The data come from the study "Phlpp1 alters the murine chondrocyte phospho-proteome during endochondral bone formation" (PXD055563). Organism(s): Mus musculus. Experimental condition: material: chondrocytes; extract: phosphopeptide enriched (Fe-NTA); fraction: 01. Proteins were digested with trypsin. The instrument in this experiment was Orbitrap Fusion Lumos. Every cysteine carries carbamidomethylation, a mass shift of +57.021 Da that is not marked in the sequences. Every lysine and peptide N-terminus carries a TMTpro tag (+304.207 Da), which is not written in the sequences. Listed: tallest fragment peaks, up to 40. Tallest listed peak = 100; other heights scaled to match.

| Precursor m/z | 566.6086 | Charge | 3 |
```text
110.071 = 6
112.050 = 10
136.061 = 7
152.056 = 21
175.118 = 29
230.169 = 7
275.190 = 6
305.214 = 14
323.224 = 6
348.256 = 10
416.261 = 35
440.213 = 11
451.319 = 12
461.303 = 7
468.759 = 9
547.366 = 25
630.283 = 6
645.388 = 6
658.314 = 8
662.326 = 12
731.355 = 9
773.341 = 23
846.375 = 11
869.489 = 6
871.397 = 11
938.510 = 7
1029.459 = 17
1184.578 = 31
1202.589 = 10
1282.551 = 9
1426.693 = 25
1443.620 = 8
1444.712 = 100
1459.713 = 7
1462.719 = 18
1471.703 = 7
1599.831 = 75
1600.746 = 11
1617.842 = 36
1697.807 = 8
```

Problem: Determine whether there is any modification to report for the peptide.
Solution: Yes, list phosphorylation on S6.

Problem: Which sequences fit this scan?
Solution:
1. VGHRDS[+79.9663]MDLQR (99%)

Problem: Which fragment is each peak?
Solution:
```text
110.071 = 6 imm H
112.050 = 10 ?
136.061 = 7 ?
152.056 = 21 ?
175.118 = 29 y1
230.169 = 7 ?
275.190 = 6 ?
305.214 = 14 whole tag
323.224 = 6 ?
348.256 = 10 ?
416.261 = 35 y3
440.213 = 11 ?
451.319 = 12 ?
461.303 = 7 b2
468.759 = 9 ?
547.366 = 25 ?
630.283 = 6 ?
645.388 = 6 ?
658.314 = 8 ?
662.326 = 12 y5
731.355 = 9 y6-H3PO4
773.341 = 23 ?
846.375 = 11 y7-H3PO4
869.489 = 6 b5
871.397 = 11 ?
938.510 = 7 b6-H3PO4
1029.459 = 17 ?
1184.578 = 31 b8-H3PO4
1202.589 = 10 ?
1282.551 = 9 b8
1426.693 = 25 ?
1443.620 = 8 ?
1444.712 = 100 ?
1459.713 = 7 ?
1462.719 = 18 ?
1471.703 = 7 ?
1599.831 = 75 ?
1600.746 = 11 ?
1617.842 = 36 ?
1697.807 = 8 precursor
```

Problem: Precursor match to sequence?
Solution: With a calculated m/z of 566.6086, the error comes to -0.1 ppm.